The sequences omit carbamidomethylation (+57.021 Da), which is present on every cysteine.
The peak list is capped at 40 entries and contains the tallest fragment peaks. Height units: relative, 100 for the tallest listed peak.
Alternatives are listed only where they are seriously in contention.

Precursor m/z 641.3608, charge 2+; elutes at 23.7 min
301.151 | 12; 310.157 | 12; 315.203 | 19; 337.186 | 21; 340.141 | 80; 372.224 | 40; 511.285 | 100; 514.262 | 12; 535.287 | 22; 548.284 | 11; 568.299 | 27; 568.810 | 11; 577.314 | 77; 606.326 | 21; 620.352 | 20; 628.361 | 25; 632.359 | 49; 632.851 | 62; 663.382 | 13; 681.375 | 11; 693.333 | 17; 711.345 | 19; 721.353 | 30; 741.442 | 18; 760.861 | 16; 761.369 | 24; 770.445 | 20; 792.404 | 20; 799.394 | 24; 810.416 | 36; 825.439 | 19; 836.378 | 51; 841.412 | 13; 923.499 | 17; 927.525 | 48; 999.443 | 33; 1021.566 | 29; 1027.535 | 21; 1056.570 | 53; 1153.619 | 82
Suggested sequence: KPEWLK[Biotin]VR
Match confidence: fairly confident
Next best: n/a
Molecular formula: C60H96N16O13S
Calculated monoisotopic mass: 1280.7063 Da
Bond coverage: 5 of 7
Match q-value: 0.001
Source protein: Lipoyl synthase (lipA, Q1D4N0)
Position in protein: 7-14
Observed mass: 1280.707 Da
Peak identities:
628.361 y3
741.442 y4
927.525 y5
1056.570 y6
1153.619 y7
577.314 y7++
337.186 b3-H2O
632.359 precursor-H2O++
632.851 precursor-NH3++

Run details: Sample origin: Myxococcus xanthus. Protease: trypsin. Spectra were acquired by HCD fragmentation; the instrument was Orbitrap Exploris 480.